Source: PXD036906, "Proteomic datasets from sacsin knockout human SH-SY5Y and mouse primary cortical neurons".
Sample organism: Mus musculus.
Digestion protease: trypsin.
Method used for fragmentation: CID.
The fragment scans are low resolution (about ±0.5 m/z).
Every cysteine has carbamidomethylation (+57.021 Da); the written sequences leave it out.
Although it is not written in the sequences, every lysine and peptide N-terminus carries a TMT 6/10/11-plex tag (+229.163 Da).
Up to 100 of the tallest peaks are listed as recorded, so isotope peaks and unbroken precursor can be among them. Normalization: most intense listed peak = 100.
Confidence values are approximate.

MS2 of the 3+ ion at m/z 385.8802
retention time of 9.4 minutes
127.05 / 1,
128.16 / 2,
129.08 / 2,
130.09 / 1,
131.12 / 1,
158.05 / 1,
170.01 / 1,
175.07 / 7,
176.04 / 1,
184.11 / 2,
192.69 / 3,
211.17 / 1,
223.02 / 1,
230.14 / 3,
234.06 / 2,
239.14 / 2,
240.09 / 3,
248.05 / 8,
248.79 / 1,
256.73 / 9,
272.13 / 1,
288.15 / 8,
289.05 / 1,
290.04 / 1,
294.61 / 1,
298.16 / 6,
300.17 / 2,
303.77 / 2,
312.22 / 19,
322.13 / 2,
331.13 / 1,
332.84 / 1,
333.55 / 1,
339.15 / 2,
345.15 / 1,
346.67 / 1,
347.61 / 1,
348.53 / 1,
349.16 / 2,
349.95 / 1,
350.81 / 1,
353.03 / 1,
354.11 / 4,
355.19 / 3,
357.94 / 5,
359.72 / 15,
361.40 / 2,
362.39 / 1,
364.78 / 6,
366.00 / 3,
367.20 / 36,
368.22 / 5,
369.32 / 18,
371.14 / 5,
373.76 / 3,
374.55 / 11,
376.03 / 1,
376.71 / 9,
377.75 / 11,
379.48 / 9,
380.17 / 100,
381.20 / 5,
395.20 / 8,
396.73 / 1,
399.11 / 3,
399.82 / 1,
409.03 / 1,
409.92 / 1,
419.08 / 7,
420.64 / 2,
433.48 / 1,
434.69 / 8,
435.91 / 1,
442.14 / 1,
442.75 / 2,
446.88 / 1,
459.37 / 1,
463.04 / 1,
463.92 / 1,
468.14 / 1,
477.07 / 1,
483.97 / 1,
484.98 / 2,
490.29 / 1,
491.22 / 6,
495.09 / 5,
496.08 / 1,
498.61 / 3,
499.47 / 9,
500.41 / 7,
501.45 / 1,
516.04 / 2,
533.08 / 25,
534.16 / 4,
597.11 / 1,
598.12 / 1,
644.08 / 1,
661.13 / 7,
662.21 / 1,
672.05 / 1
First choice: HQQNMLR
Certainty: very high, 99%
Modified residues: only the fixed ones | Monoisotopic mass: 1154.6182 Da | Precursor mass error: +0.5 ppm | Share of listed intensity explained: 56% | Cleavages seen: 6 of 6 | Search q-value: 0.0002 | Neutral mass: 1154.619 Da
Peaks accounted for: y1 at 175.07; b2^2 at 248.05; y2 at 288.15; b3^2 at 312.22; b1 at 367.20; b1 iso1 at 368.22; b4^2 at 369.32; precursor-18^3 at 380.17; y6^2 at 395.20; y3 at 419.08; b5^2 at 434.69; b6^2 at 491.22; b2 at 495.09; b2 iso1 at 496.08; y4 at 533.08; y4 iso1 at 534.16; y5 at 661.13; y5 iso1 at 662.21